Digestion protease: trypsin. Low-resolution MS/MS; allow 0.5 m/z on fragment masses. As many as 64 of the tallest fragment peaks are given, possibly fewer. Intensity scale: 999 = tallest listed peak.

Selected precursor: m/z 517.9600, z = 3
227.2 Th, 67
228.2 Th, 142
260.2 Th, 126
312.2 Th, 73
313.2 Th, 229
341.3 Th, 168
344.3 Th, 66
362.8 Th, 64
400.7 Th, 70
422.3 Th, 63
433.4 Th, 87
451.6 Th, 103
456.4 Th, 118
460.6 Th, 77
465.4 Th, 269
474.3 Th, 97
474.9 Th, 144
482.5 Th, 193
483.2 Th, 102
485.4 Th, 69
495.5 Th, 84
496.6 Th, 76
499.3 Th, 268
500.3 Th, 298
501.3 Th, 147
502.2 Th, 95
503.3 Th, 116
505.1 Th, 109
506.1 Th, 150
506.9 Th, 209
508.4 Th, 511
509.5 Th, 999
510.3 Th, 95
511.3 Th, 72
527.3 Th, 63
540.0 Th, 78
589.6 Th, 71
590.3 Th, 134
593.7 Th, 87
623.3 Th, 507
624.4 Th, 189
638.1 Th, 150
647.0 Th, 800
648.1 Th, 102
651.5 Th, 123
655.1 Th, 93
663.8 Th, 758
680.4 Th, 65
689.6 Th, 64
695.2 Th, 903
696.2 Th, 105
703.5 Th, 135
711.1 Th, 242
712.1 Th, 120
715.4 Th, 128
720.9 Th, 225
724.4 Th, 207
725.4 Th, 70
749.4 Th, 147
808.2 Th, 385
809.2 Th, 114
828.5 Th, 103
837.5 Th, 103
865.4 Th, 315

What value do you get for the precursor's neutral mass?
1550.858 Da, which is the difference m/z − 1.00728 multiplied by 3.

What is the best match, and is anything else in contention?
MKDVLQITPHEIK (90%)

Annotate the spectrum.
260.2 [y2 or b2], 312.2 [y5^2], 362.8 [y6^2], 465.4 [b8^2], 474.3 [b4], 483.2 [y8^2], 540.0 [y9^2], 589.6 [y10^2], 623.3 [y5], 624.4 [y5 13C], 647.0 [y11^2 or b11^2], 703.5 [b12^2], 711.1 [y12^2], 715.4 [b6], 724.4 [y6], 725.4 [y6 13C], 828.5 [b7], 837.5 [y7]

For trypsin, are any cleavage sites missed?
Missed cleavages: 1; C-terminal to K2.

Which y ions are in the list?
y5, y6, y7, y8, y9, y10 and y12.

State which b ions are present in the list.
b4, b6, b7, b8 and b12.